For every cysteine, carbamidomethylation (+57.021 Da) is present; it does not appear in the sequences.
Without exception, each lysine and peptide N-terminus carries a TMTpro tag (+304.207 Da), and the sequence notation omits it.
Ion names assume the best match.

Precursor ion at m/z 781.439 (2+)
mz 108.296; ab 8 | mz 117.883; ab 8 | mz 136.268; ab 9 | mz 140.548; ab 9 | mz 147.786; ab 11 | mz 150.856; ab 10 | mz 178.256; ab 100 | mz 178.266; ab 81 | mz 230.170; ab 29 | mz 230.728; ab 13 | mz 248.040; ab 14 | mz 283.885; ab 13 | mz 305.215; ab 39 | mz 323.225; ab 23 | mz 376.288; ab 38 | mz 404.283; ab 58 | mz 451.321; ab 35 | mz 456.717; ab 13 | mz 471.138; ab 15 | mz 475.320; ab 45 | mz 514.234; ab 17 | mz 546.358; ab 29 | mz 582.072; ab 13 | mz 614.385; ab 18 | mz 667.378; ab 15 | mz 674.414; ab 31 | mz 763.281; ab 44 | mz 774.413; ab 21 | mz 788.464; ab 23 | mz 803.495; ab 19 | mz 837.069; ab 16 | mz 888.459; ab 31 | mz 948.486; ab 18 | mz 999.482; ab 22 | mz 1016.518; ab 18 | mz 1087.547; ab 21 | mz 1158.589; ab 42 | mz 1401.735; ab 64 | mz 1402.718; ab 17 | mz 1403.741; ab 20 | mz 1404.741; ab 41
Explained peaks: 451.32 -> y(1), 614.39 -> y(2), 774.41 -> y(3), 888.46 -> y(4), 1016.52 -> y(5), 1087.55 -> y(6), 1158.59 -> y(7), 404.28 -> b(1), 475.32 -> b(2), 546.36 -> b(3), 674.41 -> b(4), 788.46 -> b(5), 948.49 -> b(6), 999.48 -> y(5)-NH3, 376.29 -> a(1), 305.22 -> intact tag
Best match: VAAQNCYK (confidence 0.99)
Mods: only the fixed ones
Formula: C56[13C]14H114N14[15N]4O19S
Share of listed intensity explained: 44%
Cleavages seen: 7 of 7
Organism: Mus musculus
Measured neutral mass: 1560.863 Da
Residues the ladder does not order: none

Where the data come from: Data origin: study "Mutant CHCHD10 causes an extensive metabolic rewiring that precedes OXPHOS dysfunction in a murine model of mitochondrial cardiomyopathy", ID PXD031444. Taxon: Mus musculus. Sample conditions: material: heart. Enzymatic digestion was performed using trypsin. Run on Orbitrap Fusion Lumos, fragmented with HCD.